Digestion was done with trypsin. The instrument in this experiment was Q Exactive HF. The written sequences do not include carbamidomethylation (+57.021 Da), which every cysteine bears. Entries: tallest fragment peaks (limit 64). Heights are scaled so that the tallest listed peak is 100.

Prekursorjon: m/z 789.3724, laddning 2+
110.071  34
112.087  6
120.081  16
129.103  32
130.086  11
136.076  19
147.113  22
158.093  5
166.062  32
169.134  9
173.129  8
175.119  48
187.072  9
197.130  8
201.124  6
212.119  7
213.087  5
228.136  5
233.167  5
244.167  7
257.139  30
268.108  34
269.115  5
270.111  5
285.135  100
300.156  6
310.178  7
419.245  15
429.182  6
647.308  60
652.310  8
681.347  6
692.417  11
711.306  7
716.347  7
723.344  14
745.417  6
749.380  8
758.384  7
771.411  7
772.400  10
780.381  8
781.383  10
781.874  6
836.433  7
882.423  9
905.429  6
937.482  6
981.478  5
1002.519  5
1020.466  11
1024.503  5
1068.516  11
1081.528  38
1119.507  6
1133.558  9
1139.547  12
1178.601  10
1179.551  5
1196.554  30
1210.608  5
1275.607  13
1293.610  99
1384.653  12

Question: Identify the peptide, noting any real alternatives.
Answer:
1) FHPN(deam)GSTLASAGFDR 99%

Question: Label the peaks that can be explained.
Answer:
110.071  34 imm H
112.087  6 imm R-NH3
120.081  16 imm F
129.103  32 unassigned
130.086  11 unassigned
136.076  19 unassigned
147.113  22 unassigned
158.093  5 y1-NH3
166.062  32 unassigned
169.134  9 unassigned
173.129  8 unassigned
175.119  48 y1
187.072  9 unassigned
197.130  8 unassigned
201.124  6 unassigned
212.119  7 unassigned
213.087  5 internal-PN(deam)
228.136  5 unassigned
233.167  5 unassigned
244.167  7 unassigned
257.139  30 a2
268.108  34 unassigned
269.115  5 unassigned
270.111  5 internal-PN(deam)G
285.135  100 b2
300.156  6 unassigned
310.178  7 unassigned
419.245  15 unassigned
429.182  6 unassigned
647.308  60 y13++
652.310  8 y6
681.347  6 unassigned
692.417  11 unassigned
711.306  7 unassigned
716.347  7 unassigned
723.344  14 y7
745.417  6 unassigned
749.380  8 unassigned
758.384  7 unassigned
771.411  7 unassigned
772.400  10 unassigned
780.381  8 unassigned
781.383  10 unassigned
781.874  6 unassigned
836.433  7 y8
882.423  9 unassigned
905.429  6 unassigned
937.482  6 y9
981.478  5 unassigned
1002.519  5 unassigned
1020.466  11 unassigned
1024.503  5 y10
1068.516  11 unassigned
1081.528  38 y11
1119.507  6 unassigned
1133.558  9 unassigned
1139.547  12 unassigned
1178.601  10 unassigned
1179.551  5 unassigned
1196.554  30 y12
1210.608  5 unassigned
1275.607  13 y13-H2O
1293.610  99 y13
1384.653  12 unassigned

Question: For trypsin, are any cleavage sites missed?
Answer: Missed sites: 0.